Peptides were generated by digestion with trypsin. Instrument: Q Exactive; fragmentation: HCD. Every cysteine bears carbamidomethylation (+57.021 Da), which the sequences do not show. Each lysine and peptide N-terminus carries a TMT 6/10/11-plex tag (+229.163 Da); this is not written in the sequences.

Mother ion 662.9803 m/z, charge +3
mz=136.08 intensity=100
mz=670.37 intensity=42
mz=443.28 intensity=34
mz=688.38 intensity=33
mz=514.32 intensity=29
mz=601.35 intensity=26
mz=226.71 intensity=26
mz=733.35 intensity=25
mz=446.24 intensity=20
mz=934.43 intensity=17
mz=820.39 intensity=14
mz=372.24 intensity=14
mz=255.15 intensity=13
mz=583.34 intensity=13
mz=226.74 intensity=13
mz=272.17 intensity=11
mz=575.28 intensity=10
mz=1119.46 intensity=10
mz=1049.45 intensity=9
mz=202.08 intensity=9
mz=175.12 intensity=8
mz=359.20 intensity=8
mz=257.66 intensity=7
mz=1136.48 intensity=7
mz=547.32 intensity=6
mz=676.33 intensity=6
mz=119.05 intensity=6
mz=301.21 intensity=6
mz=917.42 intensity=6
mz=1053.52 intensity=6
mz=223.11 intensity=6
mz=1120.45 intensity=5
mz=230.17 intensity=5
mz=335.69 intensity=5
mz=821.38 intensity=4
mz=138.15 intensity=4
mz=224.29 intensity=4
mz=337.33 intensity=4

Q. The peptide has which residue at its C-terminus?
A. Arginine, written R.

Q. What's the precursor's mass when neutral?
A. 1985.919 Da, i.e. (m/z − 1.00728) × 3.

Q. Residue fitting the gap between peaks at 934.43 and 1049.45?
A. Delta = 115.02; match: aspartate (D) (residue mass 115.03).

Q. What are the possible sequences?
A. AAAASSYSDNSGTESSPR 0.90

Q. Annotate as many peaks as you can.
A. imm Y 136.08 | b6-H2O 670.37 | b3 443.28 | b6 688.38 | b4 514.32 | b5 601.35 | y7 733.35 | y4 446.24 | y9 934.43 | y8 820.39 | b2 372.24 | y2-NH3 255.15 | b5-H2O 583.34 | y2 272.17 | y5 575.28 | y11-NH3 1119.46 | y10 1049.45 | int(NS) 202.08 | y1 175.12 | y3 359.20 | y11 1136.48 | y6 676.33 | b1 301.21 | b9 1053.52 | tag ion 230.17 | y8 isotope 821.38